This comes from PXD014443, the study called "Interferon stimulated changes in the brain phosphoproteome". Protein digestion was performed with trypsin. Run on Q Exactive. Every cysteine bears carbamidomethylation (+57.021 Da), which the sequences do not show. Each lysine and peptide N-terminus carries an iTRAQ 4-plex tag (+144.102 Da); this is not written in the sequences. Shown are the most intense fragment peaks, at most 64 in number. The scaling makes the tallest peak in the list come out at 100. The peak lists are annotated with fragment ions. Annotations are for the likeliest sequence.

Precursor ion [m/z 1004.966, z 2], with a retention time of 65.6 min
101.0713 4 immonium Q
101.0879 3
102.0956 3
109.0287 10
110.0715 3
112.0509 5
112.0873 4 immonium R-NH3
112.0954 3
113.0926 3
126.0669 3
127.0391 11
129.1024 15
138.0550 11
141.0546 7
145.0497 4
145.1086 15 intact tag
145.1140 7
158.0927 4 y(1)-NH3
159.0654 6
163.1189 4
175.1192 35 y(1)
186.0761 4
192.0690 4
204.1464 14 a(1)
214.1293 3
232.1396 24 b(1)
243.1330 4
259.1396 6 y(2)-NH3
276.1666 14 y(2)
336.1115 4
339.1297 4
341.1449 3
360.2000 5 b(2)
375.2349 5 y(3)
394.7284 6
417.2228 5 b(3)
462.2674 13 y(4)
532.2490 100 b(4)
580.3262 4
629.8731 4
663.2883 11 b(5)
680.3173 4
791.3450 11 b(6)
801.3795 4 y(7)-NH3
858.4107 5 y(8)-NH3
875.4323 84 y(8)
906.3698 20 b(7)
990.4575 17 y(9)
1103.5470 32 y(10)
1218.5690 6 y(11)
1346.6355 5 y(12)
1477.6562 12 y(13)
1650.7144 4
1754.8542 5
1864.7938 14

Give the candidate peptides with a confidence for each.
SQGDMQDLN[Deamidated]GNNQSVTR, very strong, 99%